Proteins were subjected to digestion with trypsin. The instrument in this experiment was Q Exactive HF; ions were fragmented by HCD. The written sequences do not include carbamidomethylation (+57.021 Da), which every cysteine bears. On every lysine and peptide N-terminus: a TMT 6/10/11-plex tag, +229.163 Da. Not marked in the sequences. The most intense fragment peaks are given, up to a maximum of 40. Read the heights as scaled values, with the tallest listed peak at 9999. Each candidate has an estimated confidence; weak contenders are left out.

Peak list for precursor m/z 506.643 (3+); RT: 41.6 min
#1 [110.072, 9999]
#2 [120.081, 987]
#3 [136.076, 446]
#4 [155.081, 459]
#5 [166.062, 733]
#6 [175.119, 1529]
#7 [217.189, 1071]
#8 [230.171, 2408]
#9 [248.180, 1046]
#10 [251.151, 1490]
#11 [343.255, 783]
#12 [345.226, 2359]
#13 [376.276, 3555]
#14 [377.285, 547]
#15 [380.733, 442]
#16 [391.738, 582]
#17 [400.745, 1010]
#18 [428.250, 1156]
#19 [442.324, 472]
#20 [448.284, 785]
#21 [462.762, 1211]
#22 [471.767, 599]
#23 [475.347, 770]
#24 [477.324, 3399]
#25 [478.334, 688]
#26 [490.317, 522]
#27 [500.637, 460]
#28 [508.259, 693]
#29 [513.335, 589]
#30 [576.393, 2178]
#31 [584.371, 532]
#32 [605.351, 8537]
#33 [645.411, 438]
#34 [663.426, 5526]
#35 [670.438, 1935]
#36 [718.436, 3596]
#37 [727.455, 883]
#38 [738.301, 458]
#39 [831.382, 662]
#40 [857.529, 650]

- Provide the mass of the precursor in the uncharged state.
  From (m/z − 1.00728) × 3 we get 1516.907 Da.

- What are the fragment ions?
  110.072 (Imm-H), 120.081 (Imm-F), 230.171 (intact tag), 251.151 (IH internal), 376.276 (y1), 391.738 (y5-H2O 2+), 400.745 (y5 2+), 428.250 (b5 2+), 448.284 (y6-H2O 2+), 462.762 (b6-H2O 2+), 471.767 (b6 2+), 477.324 (y2), 500.637 (p-H2O 3+), 576.393 (y3), 605.351 (b3), 645.411 (y4-H2O), 663.426 (y4), 718.436 (b4)

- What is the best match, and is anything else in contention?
  FLDIHSVTK (very high, 98%)

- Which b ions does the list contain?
  b3, b4, b5 and b6.

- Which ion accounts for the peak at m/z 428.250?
  m/z 428.250 is b5 2+: the first 5 residues (FLDIH), charge 2+.